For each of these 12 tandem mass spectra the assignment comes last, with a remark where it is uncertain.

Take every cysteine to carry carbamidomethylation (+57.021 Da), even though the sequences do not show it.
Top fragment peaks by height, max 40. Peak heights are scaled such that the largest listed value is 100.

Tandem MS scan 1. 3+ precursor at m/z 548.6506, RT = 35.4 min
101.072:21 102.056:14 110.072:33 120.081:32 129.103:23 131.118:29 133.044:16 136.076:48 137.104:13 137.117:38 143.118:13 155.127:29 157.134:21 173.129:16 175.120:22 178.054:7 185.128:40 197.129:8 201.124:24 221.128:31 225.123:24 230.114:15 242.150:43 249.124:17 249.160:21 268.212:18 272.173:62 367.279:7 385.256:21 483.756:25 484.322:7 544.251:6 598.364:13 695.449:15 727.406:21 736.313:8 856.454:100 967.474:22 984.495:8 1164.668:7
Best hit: IATGHGQQGVTQVVLK[+8.0142] (confidence 0.90)
Modifications: a heavy SILAC label on K16
Formula: C65[13C]6H122N20[15N]2O22
Monoisotopic mass: 1642.9246 Da
Bonds covered: 6 of 15
Order taken from the database: I1-A2, T3-H5, G6-V10, T11-V13
Peak assignments:
- 101.072: imm(Q)
- 110.072: imm(H)
- 137.117: y1-H2O
- 155.127: y1
- 157.134: a2
- 185.128: b2
- 268.212: y2
- 367.279: y3
- 695.449: y6
- 1164.668: y11

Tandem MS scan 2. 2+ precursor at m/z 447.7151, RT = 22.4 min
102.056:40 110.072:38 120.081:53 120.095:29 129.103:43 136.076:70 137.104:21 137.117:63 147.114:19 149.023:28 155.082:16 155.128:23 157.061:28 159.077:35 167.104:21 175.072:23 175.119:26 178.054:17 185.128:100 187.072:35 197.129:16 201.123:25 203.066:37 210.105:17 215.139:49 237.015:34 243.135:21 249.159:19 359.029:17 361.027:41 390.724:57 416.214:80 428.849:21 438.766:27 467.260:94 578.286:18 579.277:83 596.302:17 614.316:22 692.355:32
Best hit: SDLYSSGR[+10.0083] (confidence 0.99)
Modifications: a heavy SILAC label on R8
Formula: C30[13C]6H57N7[15N]4O15
Monoisotopic mass: 893.4118 Da
Bonds covered: 4 of 7
Order taken from the database: S1-D2, S5-G7
Peak assignments:
- 136.076: imm(Y)
- 175.072: a2
- 185.128: y1
- 203.066: b2
- 416.214: y4
- 579.277: y5
- 692.355: y6

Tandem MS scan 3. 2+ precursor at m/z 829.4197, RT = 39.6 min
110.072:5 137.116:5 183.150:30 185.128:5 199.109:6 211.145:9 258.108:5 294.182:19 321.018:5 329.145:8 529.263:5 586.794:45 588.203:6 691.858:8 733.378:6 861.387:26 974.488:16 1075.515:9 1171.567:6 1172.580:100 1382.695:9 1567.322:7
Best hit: SSTPLPTISSSAENTR[+10.0083] (confidence 0.90)
Modifications: a heavy SILAC label on R16
Formula: C61[13C]6H114N16[15N]4O28
Monoisotopic mass: 1656.8194 Da
Bonds covered: 7 of 15
Order taken from the database: S1-T3, P4-L5, S9-A12, E13-T15
Peak assignments:
- 183.150: internal PL-CO
- 185.128: y1
- 199.109: internal TP
- 211.145: internal PL
- 258.108: b3-H2O
- 529.263: y4
- 586.794: y11²⁺
- 691.858: y13²⁺
- 733.378: y14-H2O²⁺
- 861.387: y8
- 974.488: y9
- 1075.515: y10
- 1172.580: y11
- 1382.695: y13

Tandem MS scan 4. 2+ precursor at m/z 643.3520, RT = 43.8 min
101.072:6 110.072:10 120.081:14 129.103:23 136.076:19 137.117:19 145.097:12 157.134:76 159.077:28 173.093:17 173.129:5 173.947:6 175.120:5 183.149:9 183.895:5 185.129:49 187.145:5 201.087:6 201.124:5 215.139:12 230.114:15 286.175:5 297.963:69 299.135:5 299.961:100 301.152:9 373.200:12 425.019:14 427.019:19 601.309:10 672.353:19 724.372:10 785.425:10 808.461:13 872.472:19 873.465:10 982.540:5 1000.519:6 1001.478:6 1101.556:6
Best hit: AITGASLADIM[+15.9949]AK[+8.0142] (confidence 0.99)
Modifications: oxidation on M11 and a heavy SILAC label on K13
Formula: C48[13C]6H96N12[15N]2O19S
Monoisotopic mass: 1284.6839 Da
Bonds covered: 7 of 12
Order taken from the database: A1-I2, G4-A5, D9-I10, M11-K13
Peak assignments:
- 137.117: y1-H2O
- 157.134: a2
- 185.129: b2
- 230.114: internal TGA
- 286.175: b3
- 373.200: y3
- 601.309: y5
- 672.353: y6
- 785.425: y7
- 808.461: y8-CH4SO
- 872.472: y8
- 1000.519: y10
- 1101.556: y11

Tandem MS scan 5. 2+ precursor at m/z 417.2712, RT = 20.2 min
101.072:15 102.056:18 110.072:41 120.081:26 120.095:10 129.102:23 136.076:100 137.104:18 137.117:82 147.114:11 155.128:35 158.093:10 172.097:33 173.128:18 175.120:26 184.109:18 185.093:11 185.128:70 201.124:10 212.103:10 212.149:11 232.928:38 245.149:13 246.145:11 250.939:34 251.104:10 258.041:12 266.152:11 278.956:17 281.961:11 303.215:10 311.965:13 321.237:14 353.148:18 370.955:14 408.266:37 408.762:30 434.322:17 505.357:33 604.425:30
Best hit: QTVALK[+8.0142]R[+10.0083] (confidence 0.99)
Modifications: a heavy SILAC label on K6 and a heavy SILAC label on R7
Formula: C23[13C]12H66N6[15N]6O10
Monoisotopic mass: 832.5250 Da
Bonds covered: 5 of 6
Order taken from the database: Q1-T2
Peak assignments:
- 101.072: a1
- 185.128: y1
- 212.103: b2-H2O
- 321.237: y2
- 408.266: precursor-H2O²⁺
- 408.762: precursor-NH3²⁺
- 434.322: y3
- 505.357: y4
- 604.425: y5

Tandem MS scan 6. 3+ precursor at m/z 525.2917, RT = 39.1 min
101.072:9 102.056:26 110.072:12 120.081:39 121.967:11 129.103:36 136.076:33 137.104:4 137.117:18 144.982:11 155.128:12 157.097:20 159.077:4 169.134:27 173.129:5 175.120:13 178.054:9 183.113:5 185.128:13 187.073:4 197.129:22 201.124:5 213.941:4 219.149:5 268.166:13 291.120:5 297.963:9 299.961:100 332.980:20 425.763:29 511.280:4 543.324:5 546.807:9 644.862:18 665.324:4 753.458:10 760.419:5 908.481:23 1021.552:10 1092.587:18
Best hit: VGEPVALSEEER[+10.0083]LK[+8.0142] (confidence 0.85)
Modifications: a heavy SILAC label on R12 and a heavy SILAC label on K14
Formula: C55[13C]12H114N12[15N]6O24
Monoisotopic mass: 1572.8478 Da
Bonds covered: 6 of 13
Order taken from the database: V1-G2, P4-V5, S8-L13
Peak assignments:
- 102.056: imm(E)
- 129.103: a2
- 137.117: y1-H2O
- 155.128: y1
- 157.097: b2
- 268.166: internal PVA
- 511.280: y8²⁺
- 546.807: y9²⁺
- 644.862: y11²⁺
- 908.481: y7
- 1021.552: y8
- 1092.587: y9

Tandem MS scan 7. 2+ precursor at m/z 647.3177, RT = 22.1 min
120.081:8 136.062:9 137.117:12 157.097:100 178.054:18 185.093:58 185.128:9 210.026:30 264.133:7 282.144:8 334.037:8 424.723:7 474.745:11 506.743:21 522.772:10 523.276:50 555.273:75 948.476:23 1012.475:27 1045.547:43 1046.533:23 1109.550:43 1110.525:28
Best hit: SPPPGM[+15.9949]GLNQNR[+10.0083] (confidence 0.50)
Peak assignments:
- 157.097: a2
- 185.093: b2
- 185.128: y1
- 264.133: b3-H2O
- 282.144: b3
- 474.745: y9-CH4SO²⁺
- 506.743: y9²⁺
- 523.276: y10-CH4SO²⁺
- 555.273: y10²⁺
- 1012.475: y9
- 1045.547: y10-CH4SO
- 1109.550: y10

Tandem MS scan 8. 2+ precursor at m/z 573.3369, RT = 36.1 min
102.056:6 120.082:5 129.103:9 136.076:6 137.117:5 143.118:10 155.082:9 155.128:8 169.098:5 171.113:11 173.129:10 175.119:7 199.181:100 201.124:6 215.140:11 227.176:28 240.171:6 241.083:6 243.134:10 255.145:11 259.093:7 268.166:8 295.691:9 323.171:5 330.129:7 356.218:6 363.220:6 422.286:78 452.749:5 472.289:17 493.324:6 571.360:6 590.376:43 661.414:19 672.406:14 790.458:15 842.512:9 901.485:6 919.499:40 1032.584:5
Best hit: IIEEAPAPGIK[+8.0142] (confidence 0.99)
Modifications: a heavy SILAC label on K11
Formula: C46[13C]6H88N10[15N]2O16
Monoisotopic mass: 1144.6583 Da
Bonds covered: 8 of 10
Order taken from the database: P8-I10
Peak assignments:
- 102.056: imm(E)
- 137.117: y1-H2O
- 143.118: internal GI-CO
- 155.082: internal PG
- 155.128: y1
- 169.098: internal AP
- 171.113: internal GI
- 199.181: a2
- 215.140: internal IE-CO
- 227.176: b2
- 241.083: internal EE-H2O
- 243.134: internal IE
- 259.093: internal EE
- 268.166: internal PGI
- 295.691: y6²⁺
- 323.171: internal PAPG
- 330.129: internal EEA
- 356.218: b3
- 422.286: y4
- 493.324: y5
- 590.376: y6
- 661.414: y7
- 790.458: y8
- 901.485: y9-H2O
- 919.499: y9
- 1032.584: y10

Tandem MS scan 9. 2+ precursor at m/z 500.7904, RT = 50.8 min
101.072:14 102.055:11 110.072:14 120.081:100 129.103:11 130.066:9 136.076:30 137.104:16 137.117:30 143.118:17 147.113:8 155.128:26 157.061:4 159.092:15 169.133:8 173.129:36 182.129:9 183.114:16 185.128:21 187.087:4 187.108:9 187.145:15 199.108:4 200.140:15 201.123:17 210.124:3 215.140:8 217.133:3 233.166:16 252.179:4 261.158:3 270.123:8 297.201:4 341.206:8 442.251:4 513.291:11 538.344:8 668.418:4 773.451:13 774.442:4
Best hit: QVFLATWK[+8.0142] (confidence 0.85)
Modifications: a heavy SILAC label on K8
Formula: C43[13C]6H73N9[15N]2O11
Monoisotopic mass: 999.5633 Da
Bonds covered: 5 of 7
Order taken from the database: Q1-V2, F3-L4
Peak assignments:
- 101.072: a1
- 120.081: imm(F)
- 137.117: y1-H2O
- 155.128: y1
- 159.092: imm(W)
- 200.140: a2
- 210.124: b2-H2O
- 341.206: y2
- 442.251: y3
- 513.291: y4
- 773.451: y6

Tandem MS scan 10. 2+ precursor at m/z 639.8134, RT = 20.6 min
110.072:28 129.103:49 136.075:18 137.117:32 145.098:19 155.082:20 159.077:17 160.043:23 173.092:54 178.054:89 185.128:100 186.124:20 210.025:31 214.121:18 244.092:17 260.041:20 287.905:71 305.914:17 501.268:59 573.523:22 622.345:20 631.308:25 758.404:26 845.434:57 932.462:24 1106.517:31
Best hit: ATSSSSGSLSATGR[+10.0083] (confidence 0.90)
Modifications: a heavy SILAC label on R14
Formula: C42[13C]6H85N13[15N]4O23
Monoisotopic mass: 1277.6087 Da
Bonds covered: 6 of 13
Order taken from the database: A1-T2, G7-L9, S10-G13
Peak assignments:
- 145.098: a2
- 155.082: b2-H2O
- 159.077: internal SA
- 173.092: b2
- 185.128: y1
- 501.268: y5
- 631.308: precursor-NH3²⁺
- 758.404: y8
- 845.434: y9
- 932.462: y10
- 1106.517: y12

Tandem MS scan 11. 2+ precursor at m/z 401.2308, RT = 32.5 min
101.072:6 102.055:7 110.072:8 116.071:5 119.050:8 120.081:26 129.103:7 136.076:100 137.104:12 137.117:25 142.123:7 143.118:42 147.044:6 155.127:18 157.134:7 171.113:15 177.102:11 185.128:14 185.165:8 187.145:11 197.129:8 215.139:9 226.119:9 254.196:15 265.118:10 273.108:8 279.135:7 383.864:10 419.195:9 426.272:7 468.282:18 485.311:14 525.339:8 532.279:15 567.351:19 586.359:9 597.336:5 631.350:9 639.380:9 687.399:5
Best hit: GLVLM[+15.9949]SR[+10.0083] (confidence 0.75)
Peak assignments:
- 143.118: a2
- 171.113: b2
- 185.128: y1
- 419.195: y3
- 468.282: y4-CH4SO
- 532.279: y4
- 567.351: y5-CH4SO
- 631.350: y5

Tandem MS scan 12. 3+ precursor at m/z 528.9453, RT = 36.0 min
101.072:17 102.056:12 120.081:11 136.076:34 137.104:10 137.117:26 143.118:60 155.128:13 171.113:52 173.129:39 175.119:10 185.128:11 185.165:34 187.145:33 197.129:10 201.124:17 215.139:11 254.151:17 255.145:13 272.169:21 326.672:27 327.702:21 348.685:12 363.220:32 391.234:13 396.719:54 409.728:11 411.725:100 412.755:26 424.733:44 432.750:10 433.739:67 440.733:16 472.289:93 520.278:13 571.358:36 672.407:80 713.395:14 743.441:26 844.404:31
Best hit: not identified

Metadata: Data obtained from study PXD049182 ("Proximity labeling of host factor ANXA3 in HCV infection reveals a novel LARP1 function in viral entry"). Sample details: organism: Homo sapiens; hepatitis C virus; strain: Huh7.5; material: cell lysate streptavidin pull-down; extract: biotinylated proteins, streptavidin enrichment, in-gel trypsin digest. Enzymatic digestion was performed using trypsin. How were the spectra acquired? On Q Exactive, using HCD.